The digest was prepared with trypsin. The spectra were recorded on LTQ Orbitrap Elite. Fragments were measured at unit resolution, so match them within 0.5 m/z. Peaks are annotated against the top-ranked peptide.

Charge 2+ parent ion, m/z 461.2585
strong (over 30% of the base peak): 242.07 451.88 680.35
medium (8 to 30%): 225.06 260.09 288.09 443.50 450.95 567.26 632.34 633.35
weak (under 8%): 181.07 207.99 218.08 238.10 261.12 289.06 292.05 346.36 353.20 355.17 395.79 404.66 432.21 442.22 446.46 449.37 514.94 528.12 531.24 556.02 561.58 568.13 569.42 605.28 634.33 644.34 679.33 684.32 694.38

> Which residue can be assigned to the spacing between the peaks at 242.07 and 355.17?
gap=113.10; residue=leucine or isoleucine (L/I); residue mass=113.08

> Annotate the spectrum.
y(1) (181.07); y(2) (238.10); y(3) (353.20); y(5) (567.26); y(6) (680.35); y(7)^2 (404.66); b(2) (242.07); b(3) (355.17); b(5) (569.42); b(6) (684.32); b(2)-NH3 (225.06); a(4) (442.22); precursor-H2O^2 (451.88); y(5)+i (568.13)

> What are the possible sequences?
LQIDVDGR[+6.0201] (very high)